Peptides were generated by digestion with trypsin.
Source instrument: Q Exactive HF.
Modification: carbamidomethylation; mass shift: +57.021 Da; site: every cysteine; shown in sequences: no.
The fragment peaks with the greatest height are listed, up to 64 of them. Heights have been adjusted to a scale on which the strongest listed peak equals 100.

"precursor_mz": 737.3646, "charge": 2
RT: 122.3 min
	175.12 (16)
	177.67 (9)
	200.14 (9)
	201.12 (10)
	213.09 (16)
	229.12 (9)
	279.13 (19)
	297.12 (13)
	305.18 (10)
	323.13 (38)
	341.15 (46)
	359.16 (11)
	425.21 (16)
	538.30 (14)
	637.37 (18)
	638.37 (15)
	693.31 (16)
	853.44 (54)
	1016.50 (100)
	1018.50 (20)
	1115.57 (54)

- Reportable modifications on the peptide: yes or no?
  No, none.

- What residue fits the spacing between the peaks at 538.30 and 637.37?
  The observed gap, 99.07, agrees with the residue mass of valine (V), 99.07.

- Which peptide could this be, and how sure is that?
  ETQVYSEVISYR
Match probability: 0.99

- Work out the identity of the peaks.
  y1 175.12 | internal-IS 201.12 | b2-H2O 213.09 | internal-EV 229.12 | b3-H2O 341.15 | b3 359.16 | y3 425.21 | y4 538.30 | y5 637.37 | y7 853.44 | y8 1016.50 | y9 1115.57

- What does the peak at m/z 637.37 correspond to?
  m/z 637.37 is due to y5, that is, the last 5 residues (VISYR), charge 1+.